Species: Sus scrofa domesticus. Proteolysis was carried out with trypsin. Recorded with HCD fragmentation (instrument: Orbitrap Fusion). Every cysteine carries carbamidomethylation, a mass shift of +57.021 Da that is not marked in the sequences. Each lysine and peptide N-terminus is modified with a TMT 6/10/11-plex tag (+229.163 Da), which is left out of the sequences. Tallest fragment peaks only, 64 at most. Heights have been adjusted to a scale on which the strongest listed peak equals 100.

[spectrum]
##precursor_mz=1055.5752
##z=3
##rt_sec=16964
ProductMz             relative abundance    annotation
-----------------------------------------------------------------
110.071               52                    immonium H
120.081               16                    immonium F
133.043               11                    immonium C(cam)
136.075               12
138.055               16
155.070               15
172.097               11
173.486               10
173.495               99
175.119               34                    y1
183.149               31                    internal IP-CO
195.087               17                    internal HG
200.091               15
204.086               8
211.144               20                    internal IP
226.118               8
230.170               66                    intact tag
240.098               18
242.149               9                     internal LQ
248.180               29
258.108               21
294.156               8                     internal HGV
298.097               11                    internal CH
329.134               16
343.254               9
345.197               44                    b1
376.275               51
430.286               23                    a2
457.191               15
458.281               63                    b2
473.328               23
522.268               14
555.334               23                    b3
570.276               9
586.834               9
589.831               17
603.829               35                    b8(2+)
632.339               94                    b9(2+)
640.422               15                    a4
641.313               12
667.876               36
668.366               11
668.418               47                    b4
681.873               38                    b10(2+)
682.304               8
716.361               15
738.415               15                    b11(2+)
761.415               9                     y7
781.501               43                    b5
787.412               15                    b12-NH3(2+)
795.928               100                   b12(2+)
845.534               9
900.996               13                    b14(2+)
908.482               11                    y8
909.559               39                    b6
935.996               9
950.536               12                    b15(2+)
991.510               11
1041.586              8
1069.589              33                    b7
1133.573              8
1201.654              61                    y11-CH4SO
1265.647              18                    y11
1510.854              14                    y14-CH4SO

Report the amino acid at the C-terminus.
That is arginine (R).

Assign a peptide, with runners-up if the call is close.
DIPILQCHGVLDPLVPLM[Oxidation]FGSLTVER [firm, 99%]

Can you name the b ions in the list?
b1, b2, b3, b4, b5, b6, b7, b8, b9, b10, b11, b12, b14 and b15.